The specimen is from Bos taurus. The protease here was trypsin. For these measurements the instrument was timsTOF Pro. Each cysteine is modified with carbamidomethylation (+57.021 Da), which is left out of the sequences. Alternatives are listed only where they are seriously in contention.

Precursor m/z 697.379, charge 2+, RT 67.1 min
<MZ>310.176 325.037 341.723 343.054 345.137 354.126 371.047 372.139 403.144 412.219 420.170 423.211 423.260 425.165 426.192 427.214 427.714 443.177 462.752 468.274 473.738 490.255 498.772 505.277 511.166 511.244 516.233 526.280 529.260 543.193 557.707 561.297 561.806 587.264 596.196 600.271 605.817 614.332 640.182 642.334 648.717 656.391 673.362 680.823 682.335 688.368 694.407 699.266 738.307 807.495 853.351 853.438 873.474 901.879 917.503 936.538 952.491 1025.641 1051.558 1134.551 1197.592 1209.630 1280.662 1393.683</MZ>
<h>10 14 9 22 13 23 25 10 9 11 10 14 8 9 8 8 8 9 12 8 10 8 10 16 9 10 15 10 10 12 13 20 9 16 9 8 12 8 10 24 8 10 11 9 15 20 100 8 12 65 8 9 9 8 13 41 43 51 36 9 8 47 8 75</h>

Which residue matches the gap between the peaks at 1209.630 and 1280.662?
That is a gap of 71.032, so it matches alanine (A) (residue mass 71.037).

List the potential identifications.
LASADEIGTLIYK
How sure: 0.99

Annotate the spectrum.
y_2 310.176, int ASAD 345.137, int SADE 403.144, y_3 423.260, y_9^2 526.280, y_10^2 561.806, b_6 587.264, b_7-H2O 682.335, p-H2O^2 688.368, y_6 694.407, y_7 807.495, y_8 936.538, y_9 1051.558, y_11 1209.630, y_12 1280.662

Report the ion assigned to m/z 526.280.
m/z 526.280 corresponds to y_9^2, i.e. the last 9 residues (DEIGTLIYK), charge 2+.